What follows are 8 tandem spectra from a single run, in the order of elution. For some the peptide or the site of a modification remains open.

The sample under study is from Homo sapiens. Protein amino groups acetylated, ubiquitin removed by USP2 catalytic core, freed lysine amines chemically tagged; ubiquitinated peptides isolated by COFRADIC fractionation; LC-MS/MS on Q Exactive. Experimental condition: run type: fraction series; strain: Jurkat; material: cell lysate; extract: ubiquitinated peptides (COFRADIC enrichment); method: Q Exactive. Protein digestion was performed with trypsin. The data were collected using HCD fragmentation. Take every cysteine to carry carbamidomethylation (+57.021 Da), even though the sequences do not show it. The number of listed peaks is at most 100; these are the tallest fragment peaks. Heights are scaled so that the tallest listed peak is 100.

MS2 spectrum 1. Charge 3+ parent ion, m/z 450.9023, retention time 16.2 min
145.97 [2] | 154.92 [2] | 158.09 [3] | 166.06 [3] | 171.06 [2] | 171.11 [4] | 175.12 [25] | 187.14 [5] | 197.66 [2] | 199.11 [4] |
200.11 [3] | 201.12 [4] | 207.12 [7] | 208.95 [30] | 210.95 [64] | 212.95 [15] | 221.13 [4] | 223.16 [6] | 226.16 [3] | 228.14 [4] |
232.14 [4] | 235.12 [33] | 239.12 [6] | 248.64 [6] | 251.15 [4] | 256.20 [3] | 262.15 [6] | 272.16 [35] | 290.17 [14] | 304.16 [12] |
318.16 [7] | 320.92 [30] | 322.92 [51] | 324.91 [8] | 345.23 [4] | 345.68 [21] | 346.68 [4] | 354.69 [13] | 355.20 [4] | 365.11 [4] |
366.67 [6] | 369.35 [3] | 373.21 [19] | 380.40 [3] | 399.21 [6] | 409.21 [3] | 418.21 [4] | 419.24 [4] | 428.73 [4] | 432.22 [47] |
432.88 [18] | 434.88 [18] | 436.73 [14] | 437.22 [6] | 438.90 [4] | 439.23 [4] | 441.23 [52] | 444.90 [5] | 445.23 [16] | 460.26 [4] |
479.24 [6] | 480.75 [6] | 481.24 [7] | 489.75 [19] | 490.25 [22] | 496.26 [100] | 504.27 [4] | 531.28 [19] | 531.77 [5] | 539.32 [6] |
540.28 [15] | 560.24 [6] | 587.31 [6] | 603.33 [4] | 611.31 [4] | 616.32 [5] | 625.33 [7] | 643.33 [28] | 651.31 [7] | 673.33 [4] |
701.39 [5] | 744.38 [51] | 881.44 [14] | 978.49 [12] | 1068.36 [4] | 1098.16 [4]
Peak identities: {"175.12": "y1", "262.15": "y2", "399.21": "y3", "200.11": "y3(2+)", "496.26": "y4", "248.64": "y4(2+)", "643.33": "y5", "744.38": "y6", "881.44": "y7", "441.23": "y7(2+)", "978.49": "y8", "489.75": "y8(2+)", "540.28": "y9(2+)", "272.16": "b2", "373.21": "b3", "304.16": "b5(2+)", "354.69": "b6(2+)", "158.09": "y1-17", "479.24": "y4-17", "625.33": "y5-18", "432.22": "y7-18(2+)", "480.75": "y8-18(2+)", "481.24": "y8-17(2+)", "531.28": "y9-18(2+)", "531.77": "y9-17(2+)", "355.20": "b3-18", "345.68": "b6-18(2+)", "444.90": "p-18(3+)", "445.23": "p-17(3+)", "171.11": "TP-28 internal", "199.11": "TP internal", "207.12": "PH-28 internal", "235.12": "PH internal", "239.12": "HT internal", "437.22": "TPHT internal", "490.25": "y8(2+) isotope"}
Sequence: (ac)-TKTPHTFPHSR (prob. 98%)
Monoisotopic mass: 1349.6840 Da
Order not fixed by the main ion series: T1-K2

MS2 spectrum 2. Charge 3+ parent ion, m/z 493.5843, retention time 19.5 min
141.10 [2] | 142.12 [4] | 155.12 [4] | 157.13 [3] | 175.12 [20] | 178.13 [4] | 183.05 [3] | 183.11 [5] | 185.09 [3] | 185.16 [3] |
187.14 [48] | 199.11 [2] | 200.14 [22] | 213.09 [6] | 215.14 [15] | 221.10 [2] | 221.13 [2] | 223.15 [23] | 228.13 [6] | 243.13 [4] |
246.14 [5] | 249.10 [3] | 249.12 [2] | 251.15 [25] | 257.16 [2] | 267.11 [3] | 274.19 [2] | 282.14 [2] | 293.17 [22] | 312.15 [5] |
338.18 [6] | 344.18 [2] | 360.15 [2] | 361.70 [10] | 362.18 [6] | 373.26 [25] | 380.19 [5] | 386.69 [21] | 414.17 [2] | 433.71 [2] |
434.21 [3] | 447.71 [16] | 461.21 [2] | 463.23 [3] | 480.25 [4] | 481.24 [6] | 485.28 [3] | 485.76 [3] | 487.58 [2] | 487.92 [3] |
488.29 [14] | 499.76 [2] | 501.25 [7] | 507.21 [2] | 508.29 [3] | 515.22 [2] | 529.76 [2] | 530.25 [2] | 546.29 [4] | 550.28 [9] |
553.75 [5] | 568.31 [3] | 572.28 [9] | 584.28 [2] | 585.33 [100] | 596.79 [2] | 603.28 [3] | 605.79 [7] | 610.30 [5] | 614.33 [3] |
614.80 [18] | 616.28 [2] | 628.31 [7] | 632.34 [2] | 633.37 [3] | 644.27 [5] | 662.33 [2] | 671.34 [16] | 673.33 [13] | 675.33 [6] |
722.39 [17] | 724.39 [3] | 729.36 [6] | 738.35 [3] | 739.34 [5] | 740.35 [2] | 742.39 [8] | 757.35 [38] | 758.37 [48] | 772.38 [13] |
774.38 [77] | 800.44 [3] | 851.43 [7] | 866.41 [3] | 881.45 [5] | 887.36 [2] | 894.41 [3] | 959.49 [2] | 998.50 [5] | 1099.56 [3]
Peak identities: {"175.12": "y1", "274.19": "y2", "373.26": "y3", "488.29": "y4", "585.33": "y5", "293.17": "y5(2+)", "722.39": "y6", "361.70": "y6(2+)", "851.43": "y7", "998.50": "y8", "499.76": "y8(2+)", "1099.56": "y9", "550.28": "y9(2+)", "614.80": "y10(2+)", "671.34": "y11(2+)", "251.15": "b2", "380.19": "b3", "481.24": "b4", "628.31": "b5", "757.35": "b6", "894.41": "b7", "447.71": "b7(2+)", "553.75": "b9(2+)", "603.28": "b10(2+)", "257.16": "y2-17", "568.31": "y5-17", "605.79": "y10-18(2+)", "662.33": "y11-18(2+)", "362.18": "b3-18", "463.23": "b4-18", "610.30": "b5-18", "739.34": "b6-18", "223.15": "a2", "729.36": "a6", "866.41": "a7", "487.58": "p-18(3+)", "185.09": "PN(deam)-28 internal", "213.09": "PN(deam) internal", "215.14": "LE-28 internal", "221.13": "TF-28 internal", "243.13": "LE internal", "249.10": "EH-18 internal", "249.12": "TF internal", "267.11": "EH internal", "312.15": "PN(deam)V internal", "344.18": "LET internal", "414.17": "FEH internal", "507.21": "ETFE internal", "515.22": "TFEH internal", "487.92": "p-18(3+) isotope"}
Sequence: HLETFEHPN(deam)VVR (prob. 99%)
Monoisotopic mass: 1477.7314 Da
Order not fixed by the main ion series: none

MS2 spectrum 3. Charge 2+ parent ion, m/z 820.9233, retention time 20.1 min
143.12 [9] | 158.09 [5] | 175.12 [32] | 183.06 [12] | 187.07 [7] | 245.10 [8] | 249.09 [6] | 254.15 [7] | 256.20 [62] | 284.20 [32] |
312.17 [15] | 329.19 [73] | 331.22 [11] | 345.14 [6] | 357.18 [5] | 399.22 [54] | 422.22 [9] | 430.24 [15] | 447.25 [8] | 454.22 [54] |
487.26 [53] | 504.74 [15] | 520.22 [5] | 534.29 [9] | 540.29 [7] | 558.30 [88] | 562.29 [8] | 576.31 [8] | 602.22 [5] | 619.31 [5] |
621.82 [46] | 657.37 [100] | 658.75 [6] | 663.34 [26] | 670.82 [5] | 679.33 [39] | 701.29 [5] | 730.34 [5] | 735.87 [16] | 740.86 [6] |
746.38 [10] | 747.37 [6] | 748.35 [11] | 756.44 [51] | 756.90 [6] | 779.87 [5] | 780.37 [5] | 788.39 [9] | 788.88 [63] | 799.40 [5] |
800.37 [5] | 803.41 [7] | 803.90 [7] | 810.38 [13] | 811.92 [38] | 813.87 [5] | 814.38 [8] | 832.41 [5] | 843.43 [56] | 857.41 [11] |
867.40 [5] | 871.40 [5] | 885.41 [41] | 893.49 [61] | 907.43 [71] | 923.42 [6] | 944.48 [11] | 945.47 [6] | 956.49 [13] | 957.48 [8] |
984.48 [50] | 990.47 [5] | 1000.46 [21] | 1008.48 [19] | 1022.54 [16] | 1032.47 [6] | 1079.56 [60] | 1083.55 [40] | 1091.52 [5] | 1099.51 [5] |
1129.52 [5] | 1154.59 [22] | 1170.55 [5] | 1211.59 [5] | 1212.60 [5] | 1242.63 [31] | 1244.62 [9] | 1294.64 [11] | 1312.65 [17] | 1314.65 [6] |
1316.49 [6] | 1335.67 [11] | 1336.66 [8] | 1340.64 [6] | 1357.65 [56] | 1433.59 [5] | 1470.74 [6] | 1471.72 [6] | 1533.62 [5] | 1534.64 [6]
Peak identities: {"175.12": "y1", "329.19": "y3", "430.24": "y4", "487.26": "y5", "558.30": "y6", "657.37": "y7", "756.44": "y8", "893.49": "y9", "447.25": "y9(2+)", "748.35": "b6", "885.41": "b7", "984.48": "b8", "1083.55": "b9", "1154.59": "b10", "1211.59": "b11", "1312.65": "b12", "158.09": "y1-17", "312.17": "y3-17", "540.29": "y6-18", "730.34": "b6-18", "867.40": "b7-18", "1294.64": "b12-18", "956.49": "a8", "811.92": "p-18(2+)", "1212.60": "b11 isotope"}
Sequence: (carb)-KLDYGQHVVAGTPGR (prob. 85%)
Monoisotopic mass: 1639.8431 Da
Order not fixed by the main ion series: K1-Q6, P13-G14

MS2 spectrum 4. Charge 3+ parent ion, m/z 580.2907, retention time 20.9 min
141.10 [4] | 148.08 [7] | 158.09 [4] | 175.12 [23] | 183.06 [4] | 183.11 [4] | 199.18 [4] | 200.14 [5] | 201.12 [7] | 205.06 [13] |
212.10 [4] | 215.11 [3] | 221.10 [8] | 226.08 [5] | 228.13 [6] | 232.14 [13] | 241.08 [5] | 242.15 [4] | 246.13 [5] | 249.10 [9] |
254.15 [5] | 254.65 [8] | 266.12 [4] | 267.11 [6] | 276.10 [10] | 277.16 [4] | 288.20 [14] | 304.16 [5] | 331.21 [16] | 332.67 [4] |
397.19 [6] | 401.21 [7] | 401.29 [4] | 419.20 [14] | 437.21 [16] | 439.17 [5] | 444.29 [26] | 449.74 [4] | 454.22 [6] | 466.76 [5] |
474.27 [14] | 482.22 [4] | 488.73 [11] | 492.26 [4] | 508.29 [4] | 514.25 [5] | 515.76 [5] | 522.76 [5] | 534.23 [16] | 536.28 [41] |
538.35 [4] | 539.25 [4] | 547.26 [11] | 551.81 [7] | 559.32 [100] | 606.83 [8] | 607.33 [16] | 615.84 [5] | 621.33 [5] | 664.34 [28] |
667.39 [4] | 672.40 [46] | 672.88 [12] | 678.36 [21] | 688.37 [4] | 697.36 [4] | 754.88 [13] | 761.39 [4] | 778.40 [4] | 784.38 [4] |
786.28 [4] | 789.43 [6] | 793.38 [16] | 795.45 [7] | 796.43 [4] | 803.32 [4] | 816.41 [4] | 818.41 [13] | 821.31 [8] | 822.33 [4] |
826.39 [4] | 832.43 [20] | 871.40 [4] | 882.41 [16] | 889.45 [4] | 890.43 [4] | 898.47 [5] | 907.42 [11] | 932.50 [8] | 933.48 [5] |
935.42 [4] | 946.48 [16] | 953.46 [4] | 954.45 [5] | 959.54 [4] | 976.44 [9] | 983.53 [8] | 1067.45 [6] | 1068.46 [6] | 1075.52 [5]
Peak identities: {"175.12": "y1", "232.14": "y2", "331.21": "y3", "444.29": "y4", "559.32": "y5", "672.40": "y6", "832.43": "y7", "946.48": "y8", "1075.52": "y9", "437.21": "b3", "536.28": "b4", "664.34": "b5", "332.67": "b5(2+)", "793.38": "b6", "397.19": "b6(2+)", "907.42": "b7", "454.22": "b7(2+)", "1067.45": "b8", "534.23": "b8(2+)", "158.09": "y1-17", "215.11": "y2-17", "419.20": "b3-18", "508.29": "a4", "200.14": "VQ-28 internal", "228.13": "VQ internal", "1068.46": "b8 isotope"}
Sequence: (ac)-HEKVQENCIDLVGR (prob. 55%); or HEK(ac)VQENCIDLVGR (prob. 40%)
The fragments leave the site open.

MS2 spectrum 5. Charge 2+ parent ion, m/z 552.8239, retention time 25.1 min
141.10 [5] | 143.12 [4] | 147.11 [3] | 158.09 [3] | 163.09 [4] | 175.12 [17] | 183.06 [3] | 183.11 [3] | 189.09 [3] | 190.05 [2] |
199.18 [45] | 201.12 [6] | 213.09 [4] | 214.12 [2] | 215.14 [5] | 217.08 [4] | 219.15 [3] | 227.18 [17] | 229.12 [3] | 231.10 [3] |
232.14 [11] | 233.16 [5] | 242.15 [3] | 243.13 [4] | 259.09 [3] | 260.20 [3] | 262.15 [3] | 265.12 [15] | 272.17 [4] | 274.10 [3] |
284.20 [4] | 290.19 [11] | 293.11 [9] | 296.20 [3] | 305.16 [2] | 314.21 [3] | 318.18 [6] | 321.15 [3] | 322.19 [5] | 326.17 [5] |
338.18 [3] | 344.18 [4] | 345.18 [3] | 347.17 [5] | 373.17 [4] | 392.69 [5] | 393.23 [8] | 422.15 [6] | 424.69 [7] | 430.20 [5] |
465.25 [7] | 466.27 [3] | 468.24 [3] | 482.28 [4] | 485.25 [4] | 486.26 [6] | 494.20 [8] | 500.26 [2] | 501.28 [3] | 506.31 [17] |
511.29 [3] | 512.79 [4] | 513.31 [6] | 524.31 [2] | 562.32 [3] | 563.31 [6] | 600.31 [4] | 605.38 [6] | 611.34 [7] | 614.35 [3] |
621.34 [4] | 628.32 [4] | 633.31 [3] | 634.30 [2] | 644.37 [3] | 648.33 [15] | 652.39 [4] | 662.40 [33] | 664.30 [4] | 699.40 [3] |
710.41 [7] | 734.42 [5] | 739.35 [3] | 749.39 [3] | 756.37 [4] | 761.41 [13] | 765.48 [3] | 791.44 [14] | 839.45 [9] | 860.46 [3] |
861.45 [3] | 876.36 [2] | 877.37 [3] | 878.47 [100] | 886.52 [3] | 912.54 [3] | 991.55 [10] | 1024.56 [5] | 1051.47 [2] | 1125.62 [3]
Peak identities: {"175.12": "y1", "322.19": "y2", "393.23": "y3", "506.31": "y4", "605.38": "y5", "662.40": "y6", "791.44": "y7", "878.47": "y8", "991.55": "y9", "227.18": "b2", "314.21": "b3", "158.09": "y1-17", "305.16": "y2-17", "860.46": "y8-18", "296.20": "b3-18", "199.18": "a2", "183.11": "LS-18 internal", "189.09": "SQ(deam)-28 internal", "201.12": "LS internal", "217.08": "SQ(deam) internal", "274.10": "SQ(deam)G internal", "284.20": "VIA internal", "373.17": "SQ(deam)GV internal"}
Sequence: LLSQ(deam)GVIAFR (prob. 99%)
Monoisotopic mass: 1103.6339 Da
Order not fixed by the main ion series: none

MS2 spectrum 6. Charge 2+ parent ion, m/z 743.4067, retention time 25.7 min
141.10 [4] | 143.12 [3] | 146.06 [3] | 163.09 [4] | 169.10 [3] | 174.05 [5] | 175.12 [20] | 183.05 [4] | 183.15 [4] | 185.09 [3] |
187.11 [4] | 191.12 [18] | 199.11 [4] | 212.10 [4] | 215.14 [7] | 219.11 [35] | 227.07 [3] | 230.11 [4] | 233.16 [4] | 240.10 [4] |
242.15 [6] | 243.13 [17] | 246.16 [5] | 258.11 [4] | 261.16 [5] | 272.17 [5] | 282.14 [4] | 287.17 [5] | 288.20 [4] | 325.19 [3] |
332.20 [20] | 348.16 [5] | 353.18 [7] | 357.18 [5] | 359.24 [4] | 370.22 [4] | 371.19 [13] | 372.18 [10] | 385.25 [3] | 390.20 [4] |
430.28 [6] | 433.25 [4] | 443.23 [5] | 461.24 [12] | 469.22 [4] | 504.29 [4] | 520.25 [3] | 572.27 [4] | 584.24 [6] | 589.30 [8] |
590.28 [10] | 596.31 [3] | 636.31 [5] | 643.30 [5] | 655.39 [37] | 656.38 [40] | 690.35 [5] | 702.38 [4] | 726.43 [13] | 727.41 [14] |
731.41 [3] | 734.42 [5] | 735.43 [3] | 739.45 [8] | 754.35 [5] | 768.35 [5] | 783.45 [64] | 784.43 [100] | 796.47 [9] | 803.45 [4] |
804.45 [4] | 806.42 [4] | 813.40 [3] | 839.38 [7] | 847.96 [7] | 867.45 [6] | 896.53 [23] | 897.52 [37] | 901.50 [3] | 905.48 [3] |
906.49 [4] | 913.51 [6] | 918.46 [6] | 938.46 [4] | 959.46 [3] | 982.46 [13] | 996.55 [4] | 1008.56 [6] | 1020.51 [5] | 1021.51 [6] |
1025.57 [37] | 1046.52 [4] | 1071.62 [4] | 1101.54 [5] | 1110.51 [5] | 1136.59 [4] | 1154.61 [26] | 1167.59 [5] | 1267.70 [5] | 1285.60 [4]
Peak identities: {"175.12": "y1", "288.20": "y2", "359.24": "y3", "430.28": "y4", "656.38": "y6", "727.41": "y7", "784.43": "y8", "897.52": "y9", "1025.57": "y10", "1154.61": "y11", "1267.70": "y12", "219.11": "b2", "332.20": "b3", "461.24": "b4", "589.30": "b5", "702.38": "b6", "1008.56": "y10-17", "1136.59": "y11-18", "443.23": "b4-18", "572.27": "b5-17", "191.12": "a2", "433.25": "a4", "141.10": "AP-28 internal", "169.10": "AP internal", "215.14": "LE-28 internal", "230.11": "EQ-28 internal", "233.16": "FL-28 internal", "240.10": "EQ-18 internal", "242.15": "QI internal", "243.13": "LE internal", "258.11": "EQ internal", "261.16": "FL internal", "353.18": "LEQ-18 internal", "371.19": "LEQ internal", "390.20": "FLE internal"}
Sequence: AFLEQIGAPQ(deam)AALR (prob. 90%); or AFLEQ(deam)IGAPQAALR (prob. 5%)
The fragments leave the site open.
Monoisotopic mass: 1484.7987 Da
Order not fixed by the main ion series: A1-F2, P9-Q10

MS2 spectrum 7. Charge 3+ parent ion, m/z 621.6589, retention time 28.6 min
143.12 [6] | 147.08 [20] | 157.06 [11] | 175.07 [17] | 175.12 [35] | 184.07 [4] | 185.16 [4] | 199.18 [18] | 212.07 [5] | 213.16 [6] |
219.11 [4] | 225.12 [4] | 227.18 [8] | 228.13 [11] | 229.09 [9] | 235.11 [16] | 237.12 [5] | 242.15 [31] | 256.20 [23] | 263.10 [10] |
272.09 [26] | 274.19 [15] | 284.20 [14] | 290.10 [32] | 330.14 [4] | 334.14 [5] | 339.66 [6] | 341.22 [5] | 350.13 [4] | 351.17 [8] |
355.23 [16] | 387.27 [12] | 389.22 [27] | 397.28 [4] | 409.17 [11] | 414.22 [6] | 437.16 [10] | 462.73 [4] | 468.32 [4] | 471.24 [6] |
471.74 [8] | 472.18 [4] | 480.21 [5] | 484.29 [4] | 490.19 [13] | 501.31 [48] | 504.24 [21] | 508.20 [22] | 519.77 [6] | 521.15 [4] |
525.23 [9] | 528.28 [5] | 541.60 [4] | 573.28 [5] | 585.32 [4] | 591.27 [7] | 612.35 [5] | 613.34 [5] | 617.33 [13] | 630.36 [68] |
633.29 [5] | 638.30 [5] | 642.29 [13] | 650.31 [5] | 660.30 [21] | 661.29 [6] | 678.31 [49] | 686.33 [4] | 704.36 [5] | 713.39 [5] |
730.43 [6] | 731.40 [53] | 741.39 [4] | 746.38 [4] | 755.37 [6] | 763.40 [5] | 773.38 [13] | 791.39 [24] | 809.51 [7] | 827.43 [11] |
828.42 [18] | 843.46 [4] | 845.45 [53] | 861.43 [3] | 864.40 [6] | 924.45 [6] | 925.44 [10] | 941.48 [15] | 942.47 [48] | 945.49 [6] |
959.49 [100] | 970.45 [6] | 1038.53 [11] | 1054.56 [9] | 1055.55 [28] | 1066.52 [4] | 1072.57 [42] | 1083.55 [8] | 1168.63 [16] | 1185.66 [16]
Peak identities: {"175.12": "y1", "274.19": "y2", "387.27": "y3", "501.31": "y4", "630.36": "y5", "731.40": "y6", "845.45": "y7", "959.49": "y8", "1072.57": "y9", "1185.66": "y10", "175.07": "b2", "290.10": "b3", "437.16": "b4", "508.20": "b5", "678.31": "b6", "339.66": "b6(2+)", "791.39": "b7", "484.29": "y4-17", "612.35": "y5-18", "713.39": "y6-18", "827.43": "y7-18", "828.42": "y7-17", "414.22": "y7-18(2+)", "941.48": "y8-18", "942.47": "y8-17", "471.24": "y8-18(2+)", "471.74": "y8-17(2+)", "1054.56": "y9-18", "1055.55": "y9-17", "528.28": "y9-17(2+)", "1168.63": "y10-17", "157.06": "b2-18", "272.09": "b3-18", "490.19": "b5-18", "660.30": "b6-18", "773.38": "b7-18", "147.08": "a2", "409.17": "a4", "480.21": "a5", "650.31": "a6", "763.40": "a7", "185.16": "LV-28 internal", "199.18": "II-28 internal", "213.16": "LV internal", "219.11": "FA internal", "227.18": "II internal", "228.13": "IN internal", "229.09": "NN internal", "235.11": "DF-28 internal", "242.15": "AK(ac) internal", "256.20": "K(ac)I-28 internal", "263.10": "DF internal", "284.20": "K(ac)I internal", "330.14": "NNT internal", "334.14": "DFA internal", "341.22": "IIN internal", "350.13": "SDF internal", "355.23": "AK(ac)I internal", "389.22": "FAK(ac) internal", "397.28": "K(ac)II internal", "468.32": "AK(ac)II internal", "504.24": "DFAK(ac) internal", "143.12": "Imm-K(ac)"}
Sequence: SSDFAK(ac)IINNTENLVR (prob. 99%)
Monoisotopic mass: 1861.9534 Da
Order not fixed by the main ion series: none

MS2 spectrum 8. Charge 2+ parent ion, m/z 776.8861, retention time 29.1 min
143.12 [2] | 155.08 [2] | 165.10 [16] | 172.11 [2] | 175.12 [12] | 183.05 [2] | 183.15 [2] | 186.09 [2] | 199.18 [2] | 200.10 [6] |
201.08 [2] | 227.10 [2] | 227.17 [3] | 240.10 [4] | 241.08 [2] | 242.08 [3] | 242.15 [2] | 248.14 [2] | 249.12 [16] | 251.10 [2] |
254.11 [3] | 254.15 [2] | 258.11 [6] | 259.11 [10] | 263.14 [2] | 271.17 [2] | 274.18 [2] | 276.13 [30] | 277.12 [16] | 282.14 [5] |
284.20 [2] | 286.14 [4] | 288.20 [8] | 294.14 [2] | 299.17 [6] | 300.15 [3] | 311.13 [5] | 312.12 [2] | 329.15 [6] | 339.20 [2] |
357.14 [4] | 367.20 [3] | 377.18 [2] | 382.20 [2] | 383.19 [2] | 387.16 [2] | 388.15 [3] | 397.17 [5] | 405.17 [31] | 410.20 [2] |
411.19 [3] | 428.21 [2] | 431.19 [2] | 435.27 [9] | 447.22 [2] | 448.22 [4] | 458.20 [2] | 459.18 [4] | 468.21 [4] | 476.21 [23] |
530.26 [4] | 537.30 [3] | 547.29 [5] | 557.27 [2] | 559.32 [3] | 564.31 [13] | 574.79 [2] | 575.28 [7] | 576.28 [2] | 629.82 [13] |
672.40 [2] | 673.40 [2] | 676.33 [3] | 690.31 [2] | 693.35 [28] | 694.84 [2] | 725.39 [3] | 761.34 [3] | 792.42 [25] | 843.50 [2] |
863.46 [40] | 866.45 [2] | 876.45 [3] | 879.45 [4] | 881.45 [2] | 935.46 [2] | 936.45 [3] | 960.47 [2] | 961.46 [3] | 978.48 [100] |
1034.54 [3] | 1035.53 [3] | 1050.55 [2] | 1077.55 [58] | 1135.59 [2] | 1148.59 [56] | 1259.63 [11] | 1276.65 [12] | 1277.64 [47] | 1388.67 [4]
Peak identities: {"175.12": "y1", "288.20": "y2", "435.27": "y3", "564.31": "y4", "693.35": "y5", "792.42": "y6", "863.46": "y7", "978.48": "y8", "1077.55": "y9", "1148.59": "y10", "1277.64": "y11", "276.13": "b2", "405.17": "b3", "476.21": "b4", "575.28": "b5", "690.31": "b6", "761.34": "b7", "271.17": "y2-17", "547.29": "y4-17", "676.33": "y5-17", "960.47": "y8-18", "961.46": "y8-17", "1259.63": "y11-18", "1388.67": "y12-17", "694.84": "y12-17(2+)", "259.11": "b2-17", "387.16": "b3-18", "388.15": "b3-17", "458.20": "b4-18", "557.27": "b5-18", "248.14": "a2", "377.18": "a3", "448.22": "a4", "201.08": "Q(deam)A internal", "249.12": "EF-28 internal", "258.11": "QQ(deam) internal", "277.12": "EF internal", "286.14": "AVD internal", "300.15": "Q(deam)AV internal", "329.15": "QQ(deam)A internal"}
Sequence: FQQ(deam)AVDAVEEFLR (prob. 95%); or FQ(deam)QAVDAVEEFLR (prob. 5%)
The fragments leave the site open.
Monoisotopic mass: 1551.7569 Da
Order not fixed by the main ion series: F1-Q2